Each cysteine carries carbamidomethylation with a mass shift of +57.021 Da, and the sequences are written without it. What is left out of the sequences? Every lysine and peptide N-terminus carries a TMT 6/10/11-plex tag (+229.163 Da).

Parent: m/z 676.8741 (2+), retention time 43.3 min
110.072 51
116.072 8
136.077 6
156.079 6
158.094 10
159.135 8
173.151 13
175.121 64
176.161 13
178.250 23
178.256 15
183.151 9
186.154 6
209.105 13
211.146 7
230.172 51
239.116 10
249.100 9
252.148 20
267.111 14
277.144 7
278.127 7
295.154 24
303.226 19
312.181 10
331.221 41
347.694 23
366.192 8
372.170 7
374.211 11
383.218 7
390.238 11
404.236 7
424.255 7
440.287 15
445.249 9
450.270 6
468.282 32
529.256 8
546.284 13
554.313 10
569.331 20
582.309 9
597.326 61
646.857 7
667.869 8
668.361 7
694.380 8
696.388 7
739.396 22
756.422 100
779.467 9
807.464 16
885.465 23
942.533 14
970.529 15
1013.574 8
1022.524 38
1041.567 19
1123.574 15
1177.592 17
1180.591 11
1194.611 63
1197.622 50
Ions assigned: 175.121: y1+ | 312.181: y2+ | 383.218: y3+ | 546.284: y4+ | 756.422: y6+ | 885.465: y7+ | 1022.524: y8+ | 331.221: b1+ | 468.282: b2+ | 597.326: b3+ | 694.380: b4+ | 347.694: b4++ | 807.464: b5+ | 404.236: b5++ | 970.529: b6+ | 1041.567: b7+ | 158.094: y1-NH3+ | 295.154: y2-NH3+ | 366.192: y3-NH3+ | 529.256: y4-NH3+ | 739.396: y6-NH3+ | 450.270: b2-H2O+ | 303.226: a1+ | 440.287: a2+ | 569.331: a3+ | 779.467: a5+ | 942.533: a6+ | 1013.574: a7+ | 667.869: p-H2O++ | 668.361: p-NH3++ | 183.151: internal PI-CO | 209.105: internal AH | 211.146: internal PI | 239.116: internal HE-CO | 249.100: internal HE-H2O | 267.111: internal HE | 372.170: internal YAH | 374.211: internal PIY | 445.249: internal PIYA | 582.309: internal PIYAH | 110.072: H immonium | 136.077: Y immonium | 230.172: cleaved tag
Proposed sequence: THEPIYAHR
Estimated confidence: confident
PTMs: only the fixed ones
Formula: C58[13C]4H94N17[15N]O16
Theoretical neutral mass: 1351.7200 Da
Precursor error: +10.1 ppm
Backbone bonds with an ion: 8 of 8
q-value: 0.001
Protein: PAS modulated sigma54 specific transcriptional regulator, Fis family (Dhaf_2971, B8FYS1)
Protein positions: 78-86
Neutral mass: 1351.734 Da
Residues whose order the peaks leave open: none

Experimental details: The sample derives from Desulfitobacterium hafniense DCB-2. Sample details: strain: DCB-2; material: cells; extract: OFF-Gel peptide fraction; fraction: 10. The proteins had been digested by trypsin. Fragmentation by HCD; spectra measured on Orbitrap Fusion Lumos.